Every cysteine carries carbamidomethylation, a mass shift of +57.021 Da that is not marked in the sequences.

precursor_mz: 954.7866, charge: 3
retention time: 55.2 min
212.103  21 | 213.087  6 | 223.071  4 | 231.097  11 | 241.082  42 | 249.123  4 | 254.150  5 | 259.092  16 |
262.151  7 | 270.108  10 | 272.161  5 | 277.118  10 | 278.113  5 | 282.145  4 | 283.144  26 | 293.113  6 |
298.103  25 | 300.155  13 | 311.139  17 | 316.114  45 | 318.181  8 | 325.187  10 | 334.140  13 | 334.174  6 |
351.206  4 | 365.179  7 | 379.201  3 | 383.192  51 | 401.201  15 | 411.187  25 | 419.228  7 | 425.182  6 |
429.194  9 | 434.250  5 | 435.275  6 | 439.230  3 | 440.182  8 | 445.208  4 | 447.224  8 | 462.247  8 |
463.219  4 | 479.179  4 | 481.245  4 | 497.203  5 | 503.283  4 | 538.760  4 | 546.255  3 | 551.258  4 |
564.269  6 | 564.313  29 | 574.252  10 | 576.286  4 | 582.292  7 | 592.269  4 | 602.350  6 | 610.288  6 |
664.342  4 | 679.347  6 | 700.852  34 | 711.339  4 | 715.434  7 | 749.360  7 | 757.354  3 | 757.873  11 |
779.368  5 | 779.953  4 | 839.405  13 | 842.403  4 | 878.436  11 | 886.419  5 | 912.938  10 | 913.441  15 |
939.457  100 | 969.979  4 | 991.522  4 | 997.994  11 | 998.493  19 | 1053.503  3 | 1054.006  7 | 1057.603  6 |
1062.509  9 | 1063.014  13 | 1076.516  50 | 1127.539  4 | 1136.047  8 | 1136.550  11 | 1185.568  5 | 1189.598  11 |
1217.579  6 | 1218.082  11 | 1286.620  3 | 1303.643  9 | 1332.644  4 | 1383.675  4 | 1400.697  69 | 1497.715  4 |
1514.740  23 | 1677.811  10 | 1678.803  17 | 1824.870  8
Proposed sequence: EEGIYFEGLFYNPNIHPYDEFIR (prob. 99%)
PTMs: none
Calculated mass: 2861.3337 Da
Error: +1.5 ppm
Bond coverage: 18 of 22
Order taken from the database: G8-L9, F21-R23
Fragment annotation: 212.103 = int NP; 231.097 = a2; 241.082 = b2-18; 249.123 = int FE-28; 259.092 = b2; 277.118 = int FE; 278.113 = int YN; 282.145 = int EGI-18; 283.144 = int YF-28; 298.103 = b3-18; 300.155 = int EGI; 311.139 = int YF; 316.114 = b3; 318.181 = int GLF; 325.187 = int PNI; 334.140 = int FEG; 334.174 = int GIY; 401.201 = a4; 411.187 = b4-18; 425.182 = int FYN; 429.194 = b4; 435.275 = y3; 439.230 = int NPNI; 440.182 = int YFE; 447.224 = int FEGL; 462.247 = int PNIH; 463.219 = int EGIY; 481.245 = int GIYF; 497.203 = int YFEG; 538.760 = y8^2; 564.313 = y4; 574.252 = b5-18; 679.347 = y5; 700.852 = y11^2; 749.360 = y12-17^2; 757.873 = y12^2; 839.405 = y13^2; 842.403 = y6; 912.938 = y14^2; 913.441 = y14^2+i; 939.457 = y7; 997.994 = y16^2; 998.493 = y16^2+i; 1053.503 = y17-18^2; 1054.006 = y17-17^2; 1062.509 = y17^2; 1063.014 = y17^2+i; 1076.516 = y8; 1127.539 = y18-17^2; 1136.047 = y18^2; 1136.550 = y18^2+i; 1189.598 = y9; 1217.579 = y19^2; 1218.082 = y19^2+i; 1286.620 = y10-17; 1303.643 = y10; 1383.675 = y11-17; 1400.697 = y11; 1497.715 = y12-17; 1514.740 = y12; 1677.811 = y13; 1678.803 = y13+i; 1824.870 = y14

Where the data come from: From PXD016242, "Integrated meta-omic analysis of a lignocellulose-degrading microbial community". Sample conditions: organism: SEM1b microbial consortium (Ruminiclostridium thermocellum, Coprothermobacter proteolyticus, Methanothermobacter thermautotrophicus and others); material: cells from culture; medium: spruce cellulose medium; time: 13 h. Proteolytic enzyme: trypsin. How were the spectra acquired? On Q Exactive, using HCD.